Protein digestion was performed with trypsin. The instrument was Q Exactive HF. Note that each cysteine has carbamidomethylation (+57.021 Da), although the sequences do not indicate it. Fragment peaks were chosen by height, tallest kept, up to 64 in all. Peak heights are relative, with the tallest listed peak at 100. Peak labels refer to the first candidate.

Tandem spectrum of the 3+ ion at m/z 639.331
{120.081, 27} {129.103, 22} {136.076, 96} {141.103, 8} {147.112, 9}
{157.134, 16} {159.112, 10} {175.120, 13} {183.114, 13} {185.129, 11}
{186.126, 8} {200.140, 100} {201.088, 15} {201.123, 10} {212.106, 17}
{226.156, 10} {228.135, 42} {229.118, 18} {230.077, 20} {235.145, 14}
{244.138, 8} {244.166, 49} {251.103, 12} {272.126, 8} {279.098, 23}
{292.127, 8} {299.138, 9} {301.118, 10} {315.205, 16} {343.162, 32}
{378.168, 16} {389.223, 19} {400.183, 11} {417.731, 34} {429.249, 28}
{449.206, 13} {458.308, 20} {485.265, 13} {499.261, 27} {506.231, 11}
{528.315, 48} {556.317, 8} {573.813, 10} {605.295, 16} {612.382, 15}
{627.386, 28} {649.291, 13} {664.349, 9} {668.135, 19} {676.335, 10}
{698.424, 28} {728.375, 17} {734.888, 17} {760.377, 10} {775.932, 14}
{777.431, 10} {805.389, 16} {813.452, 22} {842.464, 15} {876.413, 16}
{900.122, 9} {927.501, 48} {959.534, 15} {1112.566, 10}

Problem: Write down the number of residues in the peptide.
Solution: Peptide length = 18 residues.

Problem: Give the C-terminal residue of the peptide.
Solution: Lysine, symbol K.

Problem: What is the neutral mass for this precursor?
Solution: 1914.971 Da = 3 × (m/z − 1.00728).

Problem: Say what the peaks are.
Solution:
200.140 → a2
136.076 → immonium Y
244.166 → y2
528.315 → y5
927.501 → y9
228.135 → b2
343.162 → b3
627.386 → y6
698.424 → y7
279.098 → internal DY
813.452 → y8
129.103 → y1-H2O
230.077 → internal ND
229.118 → internal ID
157.134 → internal AI-CO
378.168 → internal DYV
605.295 → b5
876.413 → b8
201.088 → internal AE
449.206 → internal DYVA
251.103 → internal DY-CO
185.129 → internal AI
400.183 → internal NDAV
506.231 → b4
201.123 → internal ID-CO
676.335 → b6
226.156 → y2-H2O
301.118 → internal NDA
147.112 → y1
556.317 → y11^2
272.126 → internal AEA

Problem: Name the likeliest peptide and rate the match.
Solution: NIDYVAEAINDAVLNGPK, 0.99

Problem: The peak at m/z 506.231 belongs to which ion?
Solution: The m/z 506.231 peak is b4, meaning the first 4 residues (NIDY), charge 1+.

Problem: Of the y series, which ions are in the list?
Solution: y1, y2, y5, y6, y7, y8, y9 and y11.

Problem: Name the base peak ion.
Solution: m/z 200.140 corresponds to a2, i.e. the first 2 residues (NI), charge 1+, minus CO.

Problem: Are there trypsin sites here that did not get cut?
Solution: No site was missed.